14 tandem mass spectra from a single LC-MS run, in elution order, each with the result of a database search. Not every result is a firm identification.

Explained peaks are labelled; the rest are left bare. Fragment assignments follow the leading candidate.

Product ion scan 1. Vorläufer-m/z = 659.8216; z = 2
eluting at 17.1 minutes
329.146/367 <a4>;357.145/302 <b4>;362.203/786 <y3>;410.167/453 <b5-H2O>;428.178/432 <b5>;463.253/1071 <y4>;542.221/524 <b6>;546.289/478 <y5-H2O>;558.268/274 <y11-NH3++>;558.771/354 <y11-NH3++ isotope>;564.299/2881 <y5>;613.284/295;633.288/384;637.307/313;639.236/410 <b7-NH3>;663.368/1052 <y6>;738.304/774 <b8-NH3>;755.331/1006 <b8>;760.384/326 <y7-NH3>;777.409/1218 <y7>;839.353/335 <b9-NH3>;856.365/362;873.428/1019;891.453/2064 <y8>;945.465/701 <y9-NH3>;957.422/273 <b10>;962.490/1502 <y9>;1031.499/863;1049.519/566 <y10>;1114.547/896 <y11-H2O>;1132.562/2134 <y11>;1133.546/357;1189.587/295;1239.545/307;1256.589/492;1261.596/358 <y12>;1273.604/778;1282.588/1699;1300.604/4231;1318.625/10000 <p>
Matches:
- GET[Dehydrated]SANNVTTSQK [80%]
- GETS[Dehydrated]ANNVTTSQK [10%]
Source protein: Porin family protein (D1632_11945, A0A3M7LAN6)
Position in protein: 124-136

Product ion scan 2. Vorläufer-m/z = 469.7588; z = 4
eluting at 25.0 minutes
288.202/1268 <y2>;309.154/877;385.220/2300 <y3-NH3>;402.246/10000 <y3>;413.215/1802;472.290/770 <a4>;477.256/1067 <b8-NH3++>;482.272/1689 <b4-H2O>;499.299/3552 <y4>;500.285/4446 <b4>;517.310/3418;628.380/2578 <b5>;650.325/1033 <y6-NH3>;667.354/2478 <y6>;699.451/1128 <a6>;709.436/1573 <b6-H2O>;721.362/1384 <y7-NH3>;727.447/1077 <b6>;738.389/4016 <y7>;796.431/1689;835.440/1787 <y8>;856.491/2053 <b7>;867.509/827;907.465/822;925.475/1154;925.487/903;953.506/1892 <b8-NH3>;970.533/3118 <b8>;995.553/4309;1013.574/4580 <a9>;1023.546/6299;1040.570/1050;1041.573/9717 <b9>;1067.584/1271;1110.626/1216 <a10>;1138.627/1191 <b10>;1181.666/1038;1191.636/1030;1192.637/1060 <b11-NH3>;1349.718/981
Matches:
- IRTEKVENAPAD[Dehydrated]APNIR [85%]
- another sequence or form [15%]
Formula: C80H134N26O26
Calculated mass: 1874.9963 Da
Bonds covered: 11 of 16
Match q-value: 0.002
Source protein: DUF4377 domain-containing protein (D1632_13640, A0A3M7LC77)
Position in protein: 43-59

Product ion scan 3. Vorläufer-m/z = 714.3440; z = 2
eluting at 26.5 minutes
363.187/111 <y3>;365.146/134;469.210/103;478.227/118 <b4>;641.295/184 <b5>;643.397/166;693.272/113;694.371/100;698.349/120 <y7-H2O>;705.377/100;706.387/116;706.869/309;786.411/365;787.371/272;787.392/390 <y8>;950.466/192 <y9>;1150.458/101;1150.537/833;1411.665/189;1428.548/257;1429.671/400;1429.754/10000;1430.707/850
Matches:
- YISNYAPNAAN[Deamidated]TK [60%]
- YISNYAPN[Deamidated]AANTK [5%]
- another sequence or form [35%]

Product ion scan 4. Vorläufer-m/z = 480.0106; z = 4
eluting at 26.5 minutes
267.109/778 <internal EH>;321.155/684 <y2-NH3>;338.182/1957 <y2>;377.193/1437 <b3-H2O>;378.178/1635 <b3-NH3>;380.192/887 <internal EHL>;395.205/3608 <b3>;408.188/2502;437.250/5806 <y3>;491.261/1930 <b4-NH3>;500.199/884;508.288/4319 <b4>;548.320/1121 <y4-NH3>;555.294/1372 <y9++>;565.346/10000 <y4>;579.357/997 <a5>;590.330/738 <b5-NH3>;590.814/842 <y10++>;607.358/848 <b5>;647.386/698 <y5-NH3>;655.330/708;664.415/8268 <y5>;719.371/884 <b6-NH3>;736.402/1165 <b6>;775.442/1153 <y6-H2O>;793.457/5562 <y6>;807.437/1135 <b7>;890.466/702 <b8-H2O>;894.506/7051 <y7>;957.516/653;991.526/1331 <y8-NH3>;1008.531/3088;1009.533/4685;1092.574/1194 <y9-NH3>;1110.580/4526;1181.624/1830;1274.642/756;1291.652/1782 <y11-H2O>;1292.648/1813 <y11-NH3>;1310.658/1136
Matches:
- KEHLVEATNTEVKVYR isolated at M+1 [60%]
- KEHLVEATN[Deamidated]TEVKVYR [30%]

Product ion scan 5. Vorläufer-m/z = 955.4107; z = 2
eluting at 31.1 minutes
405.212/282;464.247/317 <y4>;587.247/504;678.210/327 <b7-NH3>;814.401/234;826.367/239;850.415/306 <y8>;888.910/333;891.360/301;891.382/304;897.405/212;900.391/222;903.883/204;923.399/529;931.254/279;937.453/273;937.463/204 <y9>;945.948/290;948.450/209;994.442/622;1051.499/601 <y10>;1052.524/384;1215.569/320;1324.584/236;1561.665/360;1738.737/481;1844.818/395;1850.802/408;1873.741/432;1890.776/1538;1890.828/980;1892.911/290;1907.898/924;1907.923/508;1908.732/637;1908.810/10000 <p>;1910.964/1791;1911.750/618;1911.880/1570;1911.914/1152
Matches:
- M[Oxidation]GGGN[Deamidated]NFYNSDGTLTSTR isolated at M+1 [55%]
- another sequence or form [45%]

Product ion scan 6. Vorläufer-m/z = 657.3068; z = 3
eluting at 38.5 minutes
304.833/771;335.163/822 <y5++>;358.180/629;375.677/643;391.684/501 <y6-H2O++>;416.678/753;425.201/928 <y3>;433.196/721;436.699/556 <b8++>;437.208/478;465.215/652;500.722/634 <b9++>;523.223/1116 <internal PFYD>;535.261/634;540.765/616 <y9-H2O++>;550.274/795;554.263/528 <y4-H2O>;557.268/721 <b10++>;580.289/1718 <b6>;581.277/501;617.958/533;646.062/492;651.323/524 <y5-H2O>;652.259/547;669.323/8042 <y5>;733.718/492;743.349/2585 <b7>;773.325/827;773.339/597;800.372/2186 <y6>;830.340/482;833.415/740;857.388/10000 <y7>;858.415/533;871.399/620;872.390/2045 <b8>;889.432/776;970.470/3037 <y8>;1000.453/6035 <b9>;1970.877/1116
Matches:
- AVNHGTYQ[Deamidated]QIGMPFYDK [95%]
Formula: C89H128N22O27S
Calculated mass: 1968.9040 Da
Bonds covered: 8 of 16
Source protein: T9SS C-terminal target domain-containing protein (D1632_04700, A0A3M7LCL1)
Position in protein: 138-154

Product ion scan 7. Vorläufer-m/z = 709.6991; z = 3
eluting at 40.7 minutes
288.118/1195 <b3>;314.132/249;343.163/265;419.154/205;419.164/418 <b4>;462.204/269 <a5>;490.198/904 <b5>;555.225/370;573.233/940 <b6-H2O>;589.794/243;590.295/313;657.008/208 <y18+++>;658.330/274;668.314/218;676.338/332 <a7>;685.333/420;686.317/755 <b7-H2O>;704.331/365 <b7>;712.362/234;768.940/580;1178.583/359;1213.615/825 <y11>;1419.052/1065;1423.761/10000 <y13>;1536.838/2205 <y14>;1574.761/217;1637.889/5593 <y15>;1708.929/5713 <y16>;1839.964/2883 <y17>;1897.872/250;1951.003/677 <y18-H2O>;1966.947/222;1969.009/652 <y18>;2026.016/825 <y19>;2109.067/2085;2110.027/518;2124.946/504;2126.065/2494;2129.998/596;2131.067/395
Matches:
- TGQ[Deamidated]MATIPIGDQ[Deamidated]GRNPIEVK [55%]
- TGQ[Deamidated]MATIPIGDQGRN[Deamidated]PIEVK [35%]

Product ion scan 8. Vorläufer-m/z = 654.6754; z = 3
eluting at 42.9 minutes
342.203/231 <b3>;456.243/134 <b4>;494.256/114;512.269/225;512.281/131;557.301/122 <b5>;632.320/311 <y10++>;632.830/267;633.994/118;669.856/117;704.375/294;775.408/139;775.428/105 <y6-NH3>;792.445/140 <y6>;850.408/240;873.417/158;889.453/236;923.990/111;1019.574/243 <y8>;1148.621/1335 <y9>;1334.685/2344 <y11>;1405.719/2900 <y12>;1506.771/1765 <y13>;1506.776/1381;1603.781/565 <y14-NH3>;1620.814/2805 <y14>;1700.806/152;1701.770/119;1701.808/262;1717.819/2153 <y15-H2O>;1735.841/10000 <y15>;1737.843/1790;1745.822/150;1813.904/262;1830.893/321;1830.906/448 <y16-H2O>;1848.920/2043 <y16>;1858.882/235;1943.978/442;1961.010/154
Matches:
- LLDNTAADQ[Deamidated]LNFSNLRR [90%]
- LLDNTAADQLN[Deamidated]FSNLRR [5%]
Formula: C83H136N26O29
Calculated mass: 1960.9967 Da
Bonds covered: 10 of 16
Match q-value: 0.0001
Source protein: T9SS C-terminal target domain-containing protein (D1632_04700, A0A3M7LCL1)
Position in protein: 368-384

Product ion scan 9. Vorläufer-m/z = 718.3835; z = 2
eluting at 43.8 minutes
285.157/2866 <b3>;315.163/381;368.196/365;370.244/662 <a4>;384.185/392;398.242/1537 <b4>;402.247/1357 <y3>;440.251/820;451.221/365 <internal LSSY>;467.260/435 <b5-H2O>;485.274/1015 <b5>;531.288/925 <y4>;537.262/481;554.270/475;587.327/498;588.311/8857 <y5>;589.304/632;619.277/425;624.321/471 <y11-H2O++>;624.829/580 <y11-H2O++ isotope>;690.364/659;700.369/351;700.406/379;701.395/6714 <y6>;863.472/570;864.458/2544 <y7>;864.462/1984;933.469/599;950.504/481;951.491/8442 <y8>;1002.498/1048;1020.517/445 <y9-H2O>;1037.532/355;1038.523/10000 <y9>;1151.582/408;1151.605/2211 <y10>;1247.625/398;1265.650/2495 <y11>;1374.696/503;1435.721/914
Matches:
- AVNLSSYIGQ[Deamidated]NIR [98%]
Formula: C62H102N18O21
Calculated mass: 1434.7467 Da
Bonds covered: 9 of 12
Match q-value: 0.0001

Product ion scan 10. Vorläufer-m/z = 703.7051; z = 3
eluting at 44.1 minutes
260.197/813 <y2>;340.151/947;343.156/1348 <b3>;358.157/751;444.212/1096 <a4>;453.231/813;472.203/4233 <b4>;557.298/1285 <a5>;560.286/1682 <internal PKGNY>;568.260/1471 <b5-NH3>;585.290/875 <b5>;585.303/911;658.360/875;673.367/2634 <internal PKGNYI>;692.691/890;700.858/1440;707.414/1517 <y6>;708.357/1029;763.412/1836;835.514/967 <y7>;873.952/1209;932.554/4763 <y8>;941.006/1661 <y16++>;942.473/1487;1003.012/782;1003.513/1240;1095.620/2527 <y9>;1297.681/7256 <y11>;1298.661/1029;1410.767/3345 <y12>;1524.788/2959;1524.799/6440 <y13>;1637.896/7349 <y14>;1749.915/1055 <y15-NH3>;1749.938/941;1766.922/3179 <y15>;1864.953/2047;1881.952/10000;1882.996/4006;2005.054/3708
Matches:
- N[Deamidated]INEINISDYPKGNYILK [60%]
- NIN[Deamidated]EINISDYPKGNYILK [30%]
Source protein: T9SS C-terminal target domain-containing protein (D1632_14900, A0A3M7L9F9)
Position in protein: 292-309

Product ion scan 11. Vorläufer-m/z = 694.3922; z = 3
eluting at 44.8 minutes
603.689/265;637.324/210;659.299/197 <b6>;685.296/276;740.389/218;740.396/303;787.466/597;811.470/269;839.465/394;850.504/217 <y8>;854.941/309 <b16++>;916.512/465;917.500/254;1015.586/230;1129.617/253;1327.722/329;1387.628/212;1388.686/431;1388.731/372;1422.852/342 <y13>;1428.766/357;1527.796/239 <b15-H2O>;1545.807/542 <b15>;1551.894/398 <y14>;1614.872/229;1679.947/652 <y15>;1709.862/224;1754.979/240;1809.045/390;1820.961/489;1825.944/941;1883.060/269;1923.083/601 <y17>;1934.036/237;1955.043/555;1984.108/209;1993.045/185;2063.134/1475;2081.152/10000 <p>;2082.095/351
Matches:
- GTN[Deamidated]KQEVRFGIASGVYLLK [50%]
- GTNKQEVRFGIASGVYLLK isolated at M+1 [20%]
- GTNKQ[Deamidated]EVRFGIASGVYLLK [10%]
- another sequence or form [20%]

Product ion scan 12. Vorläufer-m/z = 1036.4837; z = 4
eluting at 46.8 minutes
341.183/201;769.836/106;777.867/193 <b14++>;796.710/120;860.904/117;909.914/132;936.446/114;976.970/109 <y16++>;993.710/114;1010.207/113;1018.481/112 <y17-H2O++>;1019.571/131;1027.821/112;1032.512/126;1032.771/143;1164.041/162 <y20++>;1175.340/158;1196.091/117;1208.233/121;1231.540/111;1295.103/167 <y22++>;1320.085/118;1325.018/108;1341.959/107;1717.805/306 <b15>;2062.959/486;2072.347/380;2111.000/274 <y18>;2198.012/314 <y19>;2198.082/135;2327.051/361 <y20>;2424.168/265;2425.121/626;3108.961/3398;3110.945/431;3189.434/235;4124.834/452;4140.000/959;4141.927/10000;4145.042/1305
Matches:
- EGVIRPVGM[Oxidation]EQNNNYVQ[Deamidated]SGTGYYSYYFPTHDIGITR [55%]
- another sequence or form [45%]

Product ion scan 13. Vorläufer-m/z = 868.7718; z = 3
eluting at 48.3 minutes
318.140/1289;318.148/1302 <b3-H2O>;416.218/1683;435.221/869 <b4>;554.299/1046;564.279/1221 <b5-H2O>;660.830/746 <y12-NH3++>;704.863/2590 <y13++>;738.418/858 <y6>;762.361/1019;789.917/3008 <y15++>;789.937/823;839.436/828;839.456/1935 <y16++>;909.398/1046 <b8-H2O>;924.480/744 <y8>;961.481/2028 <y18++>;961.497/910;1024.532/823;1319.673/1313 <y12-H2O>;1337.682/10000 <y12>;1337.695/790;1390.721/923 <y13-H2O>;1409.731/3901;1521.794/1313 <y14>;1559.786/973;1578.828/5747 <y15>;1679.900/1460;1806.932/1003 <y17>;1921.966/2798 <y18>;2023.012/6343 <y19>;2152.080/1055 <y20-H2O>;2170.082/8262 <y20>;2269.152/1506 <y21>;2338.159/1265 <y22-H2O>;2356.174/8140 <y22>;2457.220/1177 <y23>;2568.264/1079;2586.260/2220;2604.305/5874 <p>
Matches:
- FTSVFTDEVGIAPTNTGQ[Deamidated]DVVLHR [85%]
- FTSVFTDEVGIAPTN[Deamidated]TGQDVVLHR [10%]
Formula: C115H178N30O39
Calculated mass: 2603.2867 Da
Bonds covered: 14 of 23
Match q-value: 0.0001

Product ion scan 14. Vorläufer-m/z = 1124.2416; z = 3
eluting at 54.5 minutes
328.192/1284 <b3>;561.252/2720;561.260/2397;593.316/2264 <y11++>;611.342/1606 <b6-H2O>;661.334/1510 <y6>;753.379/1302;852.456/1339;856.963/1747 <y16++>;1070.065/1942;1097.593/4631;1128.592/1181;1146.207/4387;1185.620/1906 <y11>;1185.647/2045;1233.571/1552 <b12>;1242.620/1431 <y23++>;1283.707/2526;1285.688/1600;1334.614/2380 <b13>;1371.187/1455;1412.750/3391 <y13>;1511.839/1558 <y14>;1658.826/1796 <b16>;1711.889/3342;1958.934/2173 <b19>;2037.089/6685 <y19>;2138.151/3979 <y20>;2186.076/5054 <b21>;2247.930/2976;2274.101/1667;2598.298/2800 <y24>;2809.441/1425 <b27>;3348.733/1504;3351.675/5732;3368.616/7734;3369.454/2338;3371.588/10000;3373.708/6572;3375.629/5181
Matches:
- DVLISTGSNSC[Carbamidomethyl]VTPNISNVQVSPNLLVSN[Deamidated]ANR [30%]
- DVLISTGSNSC[Carbamidomethyl]VTPNISNVQ[Deamidated]VSPNLLVSNANR [25%]
- DVLISTGSNSC[Carbamidomethyl]VTPNISNVQVSPNLLVSNAN[Deamidated]R [25%]
- another sequence or form [20%]

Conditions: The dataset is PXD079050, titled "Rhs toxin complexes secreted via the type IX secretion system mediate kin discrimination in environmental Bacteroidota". The sample was sourced from Chryseobacterium nematophagum. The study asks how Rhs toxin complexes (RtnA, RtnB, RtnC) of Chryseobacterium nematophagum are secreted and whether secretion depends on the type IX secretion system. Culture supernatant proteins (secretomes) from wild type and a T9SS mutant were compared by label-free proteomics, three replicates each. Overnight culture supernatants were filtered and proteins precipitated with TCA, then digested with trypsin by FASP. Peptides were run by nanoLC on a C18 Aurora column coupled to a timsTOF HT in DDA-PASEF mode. Experimental condition: material: culture supernatant (secreted proteins); genotype: wild type; time: overnight culture; extract: TCA precipitation. The protease here was trypsin. Tandem mass spectra were obtained on timsTOF HT.